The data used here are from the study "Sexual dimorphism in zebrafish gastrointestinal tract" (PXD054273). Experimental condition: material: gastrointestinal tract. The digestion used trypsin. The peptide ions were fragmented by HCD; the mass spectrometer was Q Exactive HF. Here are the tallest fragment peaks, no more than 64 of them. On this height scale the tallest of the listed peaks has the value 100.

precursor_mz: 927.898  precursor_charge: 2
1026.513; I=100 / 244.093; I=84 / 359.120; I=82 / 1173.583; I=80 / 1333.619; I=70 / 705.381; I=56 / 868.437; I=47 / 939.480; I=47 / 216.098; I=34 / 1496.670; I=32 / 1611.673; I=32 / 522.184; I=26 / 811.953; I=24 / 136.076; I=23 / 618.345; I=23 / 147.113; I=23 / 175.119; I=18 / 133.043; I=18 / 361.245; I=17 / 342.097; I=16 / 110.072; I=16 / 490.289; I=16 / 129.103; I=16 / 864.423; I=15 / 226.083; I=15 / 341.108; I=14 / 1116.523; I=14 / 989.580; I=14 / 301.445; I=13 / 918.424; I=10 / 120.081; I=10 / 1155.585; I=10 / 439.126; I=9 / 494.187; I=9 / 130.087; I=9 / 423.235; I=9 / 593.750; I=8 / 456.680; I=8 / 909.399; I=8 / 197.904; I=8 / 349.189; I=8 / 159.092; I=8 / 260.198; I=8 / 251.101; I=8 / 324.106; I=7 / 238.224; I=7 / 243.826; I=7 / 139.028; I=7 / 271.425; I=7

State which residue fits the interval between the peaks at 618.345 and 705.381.
The observed gap, 87.036, agrees with the residue mass of serine (S), 87.032.

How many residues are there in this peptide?
16 residues.

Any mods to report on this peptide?
Yes, the peptide bears carbamidomethylation on C5.

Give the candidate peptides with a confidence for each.
1. NEDYC(cam)FSAYSGAETLK (confident, 99%)

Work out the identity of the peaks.
120.08 → imm(F)
129.10 → y1-H2O
130.09 → y1-NH3
133.04 → imm(C(cam))
136.08 → imm(Y)
147.11 → y1
216.10 → a2
226.08 → b2-H2O
244.09 → b2
251.10 → internal-YS
260.20 → y2
341.11 → b3-H2O
342.10 → b3-NH3
359.12 → b3
361.25 → y3
439.13 → internal-DYC(cam)
490.29 → y4
494.19 → a4
522.18 → b4
618.35 → y6
705.38 → y7
868.44 → y8
939.48 → y9
1026.51 → y10
1173.58 → y11
1333.62 → y12
1496.67 → y13

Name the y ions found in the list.
y1, y2, y3, y4, y6, y7, y8, y9, y10, y11, y12 and y13.

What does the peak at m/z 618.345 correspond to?
The peak at m/z 618.345 is assigned to y6, which represents the last 6 residues (GAETLK), charge 1+.

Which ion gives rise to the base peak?
At m/z 1026.513 the ion is y10, which denotes the last 10 residues (SAYSGAETLK), charge 1+.

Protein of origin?
Uncharacterized protein LOC566752 precursor (si:dkey-102g19.3, A0AB13A3T4), residues 130 to 145.